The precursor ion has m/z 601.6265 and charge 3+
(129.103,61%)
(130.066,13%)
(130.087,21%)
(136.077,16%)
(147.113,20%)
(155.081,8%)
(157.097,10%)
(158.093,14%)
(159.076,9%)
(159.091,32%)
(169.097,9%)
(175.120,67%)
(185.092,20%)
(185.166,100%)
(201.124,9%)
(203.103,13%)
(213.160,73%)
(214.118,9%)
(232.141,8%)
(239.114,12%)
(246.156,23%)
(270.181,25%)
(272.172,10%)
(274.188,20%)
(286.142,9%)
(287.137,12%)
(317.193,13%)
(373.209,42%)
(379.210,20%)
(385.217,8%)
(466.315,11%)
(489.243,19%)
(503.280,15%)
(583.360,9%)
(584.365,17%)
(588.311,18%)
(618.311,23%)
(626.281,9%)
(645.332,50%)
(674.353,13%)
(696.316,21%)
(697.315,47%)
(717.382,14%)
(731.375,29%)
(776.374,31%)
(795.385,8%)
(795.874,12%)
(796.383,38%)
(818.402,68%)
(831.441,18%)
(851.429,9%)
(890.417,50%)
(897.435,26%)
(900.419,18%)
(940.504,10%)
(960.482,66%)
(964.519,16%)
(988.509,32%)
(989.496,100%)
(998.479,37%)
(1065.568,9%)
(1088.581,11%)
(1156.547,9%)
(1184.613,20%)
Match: TDIRNAGGN(+0.98)WVDEQVK, probability 50% or TDIRN(+0.98)AGGNWVDEQVK, probability 35% or none of these, probability 15%
Same sequence; the site is what is uncertain.
Source protein: Cysteine protease YraA (yraA1, A0ABY3YVX8)
Position in protein: 131-146
Protein's organism: Streptomyces rimosus
Measured neutral mass: 1801.858 Da
Fragment matches (best match):
- 129.10: y1-H2O
- 130.09: y1-NH3
- 147.11: y1
- 159.09: Imm-W
- 503.28: y4
- 618.31: y5
- 717.38: y6
- 900.42: b9

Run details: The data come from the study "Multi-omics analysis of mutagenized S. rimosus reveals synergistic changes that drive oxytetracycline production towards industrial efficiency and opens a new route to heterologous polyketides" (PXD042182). Organism: Streptomyces rimosus subsp. rimosus. Proteolysis: trypsin. Instrument for these spectra: Q Exactive HF. The software merged each recognised isotope cluster into one peak at charge 1.